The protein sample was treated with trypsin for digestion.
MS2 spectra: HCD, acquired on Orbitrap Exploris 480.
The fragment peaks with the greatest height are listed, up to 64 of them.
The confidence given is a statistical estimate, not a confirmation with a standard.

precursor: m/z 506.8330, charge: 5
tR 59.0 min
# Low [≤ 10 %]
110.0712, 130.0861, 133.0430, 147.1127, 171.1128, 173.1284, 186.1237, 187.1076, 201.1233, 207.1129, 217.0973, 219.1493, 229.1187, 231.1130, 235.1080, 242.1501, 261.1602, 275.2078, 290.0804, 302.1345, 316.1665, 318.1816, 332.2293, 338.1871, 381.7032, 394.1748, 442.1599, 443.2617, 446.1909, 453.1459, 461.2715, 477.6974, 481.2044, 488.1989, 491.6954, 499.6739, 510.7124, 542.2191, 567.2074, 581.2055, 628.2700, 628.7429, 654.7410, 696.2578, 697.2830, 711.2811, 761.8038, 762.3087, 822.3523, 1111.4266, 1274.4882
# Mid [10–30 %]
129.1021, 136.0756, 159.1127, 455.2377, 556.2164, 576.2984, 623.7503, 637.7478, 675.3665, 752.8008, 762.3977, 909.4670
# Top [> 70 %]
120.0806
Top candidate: IDDHFGHC(+57.02)EYFTVFSVDEGKK (very strong, 99%)
Molecular formula: C114H160N28O36S | Theoretical neutral mass: 2529.1271 Da | Explained intensity: 81% | Neutral mass: 2529.129 Da | Residues the ladder does not order: I1-D2, D3-H4, G6-H7
Fragment matches: [(110.0712, "immonium H"), (120.0806, "immonium F"), (129.1021, "y1-18"), (130.0861, "y1-17"), (133.0430, "immonium C(cam)"), (136.0756, "immonium Y"), (147.1127, "y1"), (159.1127, "internal-SV-28"), (186.1237, "internal-GK"), (187.1076, "internal-SV"), (201.1233, "a2"), (207.1129, "internal-FS-28"), (217.0973, "internal-FS-18"), (229.1187, "b2"), (235.1080, "internal-FS"), (275.2078, "y2"), (290.0804, "internal-C(+57.02)E"), (302.1345, "internal-SVD"), (332.2293, "y3"), (338.1871, "y6^2"), (381.7032, "y7^2"), (443.2617, "y4-18"), (453.1459, "internal-C(+57.02)EY"), (455.2377, "y8^2"), (461.2715, "y4"), (481.2044, "b4"), (491.6954, "b8^2"), (556.2164, "b9^2"), (576.2984, "y5"), (628.2700, "b5"), (628.7429, "b10-18^2"), (637.7478, "b10^2"), (675.3665, "y6"), (711.2811, "b11^2"), (752.8008, "b12-18^2"), (761.8038, "b12^2"), (762.3087, "b12^2 isotope"), (762.3977, "y7"), (822.3523, "b7"), (909.4670, "y8"), (1111.4266, "b9"), (1274.4882, "b10")]